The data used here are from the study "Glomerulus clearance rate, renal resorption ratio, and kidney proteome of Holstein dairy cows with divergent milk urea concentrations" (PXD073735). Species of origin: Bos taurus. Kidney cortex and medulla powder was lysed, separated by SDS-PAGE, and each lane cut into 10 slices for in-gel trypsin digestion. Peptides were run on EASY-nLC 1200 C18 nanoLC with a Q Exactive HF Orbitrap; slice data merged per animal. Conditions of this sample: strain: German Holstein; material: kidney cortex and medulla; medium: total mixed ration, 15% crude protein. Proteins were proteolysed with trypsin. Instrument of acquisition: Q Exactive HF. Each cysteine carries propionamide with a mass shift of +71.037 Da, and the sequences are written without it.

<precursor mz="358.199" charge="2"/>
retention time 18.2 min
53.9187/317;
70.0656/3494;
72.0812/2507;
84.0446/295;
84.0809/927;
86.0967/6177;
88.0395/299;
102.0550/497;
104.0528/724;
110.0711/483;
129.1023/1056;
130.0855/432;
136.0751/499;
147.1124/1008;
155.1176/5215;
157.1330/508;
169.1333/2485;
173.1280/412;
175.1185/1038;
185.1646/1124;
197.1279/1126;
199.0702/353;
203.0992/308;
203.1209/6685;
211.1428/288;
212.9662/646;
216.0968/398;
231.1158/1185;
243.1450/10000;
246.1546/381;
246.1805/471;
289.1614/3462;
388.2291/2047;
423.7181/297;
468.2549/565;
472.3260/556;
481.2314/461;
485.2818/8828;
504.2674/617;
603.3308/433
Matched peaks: 70.0656 is imm. P | 72.0812 is imm. V | 104.0528 is imm. M | 169.1333 is internal PV-CO | 175.1185 is y1 | 197.1279 is internal PV | 203.1209 is a2 | 231.1158 is b2 | 243.1450 is y5++ | 289.1614 is y3 | 388.2291 is y4 | 468.2549 is y5-NH3 | 485.2818 is y5
Top hit: VMPVGGR - fairly confident
Mods: none
Formula: C30H54N10O8S
Monoisotopic mass: 714.3847 Da
Intensity explained: 64%
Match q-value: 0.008
Taxon: Bos taurus
Stretches of unproven order: V1-M2